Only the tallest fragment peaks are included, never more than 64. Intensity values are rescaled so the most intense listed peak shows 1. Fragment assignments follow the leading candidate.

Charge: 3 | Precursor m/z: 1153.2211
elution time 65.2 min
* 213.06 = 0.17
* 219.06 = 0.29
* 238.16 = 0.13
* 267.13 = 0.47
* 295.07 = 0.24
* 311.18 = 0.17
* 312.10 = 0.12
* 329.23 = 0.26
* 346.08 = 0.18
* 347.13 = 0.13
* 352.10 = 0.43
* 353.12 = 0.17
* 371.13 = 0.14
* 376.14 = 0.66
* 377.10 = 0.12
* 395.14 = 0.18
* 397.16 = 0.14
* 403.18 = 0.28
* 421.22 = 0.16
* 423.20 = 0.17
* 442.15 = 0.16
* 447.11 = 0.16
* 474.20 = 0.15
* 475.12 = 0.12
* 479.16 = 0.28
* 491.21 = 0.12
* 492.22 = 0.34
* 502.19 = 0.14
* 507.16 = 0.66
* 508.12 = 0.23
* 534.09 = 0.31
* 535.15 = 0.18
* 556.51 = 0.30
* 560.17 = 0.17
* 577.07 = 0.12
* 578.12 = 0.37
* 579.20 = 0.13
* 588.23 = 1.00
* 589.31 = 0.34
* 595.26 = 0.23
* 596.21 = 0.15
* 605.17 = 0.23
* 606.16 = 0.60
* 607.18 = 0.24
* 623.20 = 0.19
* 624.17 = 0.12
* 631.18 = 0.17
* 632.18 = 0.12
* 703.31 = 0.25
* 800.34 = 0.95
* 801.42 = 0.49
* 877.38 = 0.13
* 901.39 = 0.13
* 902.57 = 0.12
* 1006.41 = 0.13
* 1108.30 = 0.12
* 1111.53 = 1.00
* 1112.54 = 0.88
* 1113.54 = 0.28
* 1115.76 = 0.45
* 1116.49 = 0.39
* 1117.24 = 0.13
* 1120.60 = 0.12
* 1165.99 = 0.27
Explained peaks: 403.18 = y3 | 588.23 = y5 | 703.31 = y6 | 800.34 = y7 | 901.39 = y8 | 1111.53 = y10 | 1115.76 = y20++ | 295.07 = b2 | 352.10 = b3 | 423.20 = b4 | 623.20 = b6 | 605.17 = b6-H2O | 267.13 = a2 | 395.14 = a4 | 595.26 = a6 | 589.31 = y5 isotope | 801.42 = y7 isotope | 1112.54 = y10 isotope
Proposed peptide: YMGASLPDYMVPSAFVEMDELPLTPN(deam)GKLDR
Assignment confidence: 85%
Also possible: something unlisted (confidence 15%)
Modified residues: deamidation on N26; Calculated monoisotopic mass: 3456.6292 Da; Precursor error: +3.6 ppm; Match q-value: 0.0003; Taxon: Bacillus subtilis; Observed mass: 3456.641 Da; Residues whose order the peaks leave open: Y1-M2, S5-L6, P7-V11, P12-L21, P22-L23, G27-K28, L29-R31

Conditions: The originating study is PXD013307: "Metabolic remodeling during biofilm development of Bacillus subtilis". Species of origin: Bacillus subtilis subsp. subtilis NCIB 3610 = ATCC 6051 = DSM 10. Conditions of this sample: strain: NCIB 3610; material: pellicle biofilm cells; time: 28 h. Proteolysis: trypsin. Peptides were fragmented with HCD. Fragments were measured at unit resolution, so match them within 0.5 m/z.